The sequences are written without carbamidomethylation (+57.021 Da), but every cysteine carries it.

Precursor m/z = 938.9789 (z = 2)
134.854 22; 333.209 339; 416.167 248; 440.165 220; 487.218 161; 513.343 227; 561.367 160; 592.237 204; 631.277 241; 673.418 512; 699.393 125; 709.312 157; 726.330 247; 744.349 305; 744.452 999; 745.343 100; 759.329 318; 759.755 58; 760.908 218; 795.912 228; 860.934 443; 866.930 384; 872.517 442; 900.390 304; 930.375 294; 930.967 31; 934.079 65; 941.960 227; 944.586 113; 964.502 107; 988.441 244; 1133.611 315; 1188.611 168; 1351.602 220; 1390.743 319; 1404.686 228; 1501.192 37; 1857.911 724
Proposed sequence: GVDSQGSLSSSQALNLVSK
Certainty: fairly high, 90%
Could also be: none
Mass error: -5.6 ppm; Backbone bonds with an ion: 8 of 18; From protein: Thiamine phosphate synthase/TenI domain-containing protein (PDIGIT_LOCUS7823, A0A9W4UF23); Location: 399-417; Organism: Periconia digitata; Neutral mass: 1875.943 Da; Order not fixed by the main ion series: G1-V2, D3-Q5, G6-S7, L14-L16, V17-K19
Peak annotations: 333.209 y3+ +VSK, 673.418 y6+ +LNL, 744.452 y7+ +A, 872.517 y8+ +Q, 1133.611 y11+ +SSS, 1390.743 y14+ +GSL, 860.934 y17++ +DSQ, 487.218 b5+, 631.277 b7+ +GS, 744.349 b8+ +L, 726.330 b8-H2O+, 900.390 b10-H2O+

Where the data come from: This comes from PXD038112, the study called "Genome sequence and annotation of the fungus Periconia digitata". The sample material stems from Periconia digitata. Conditions of this sample: strain: Y3 (CNCM I-4278); material: mycelium. Protein cleavage by trypsin. Note that the instrument was timsTOF Pro.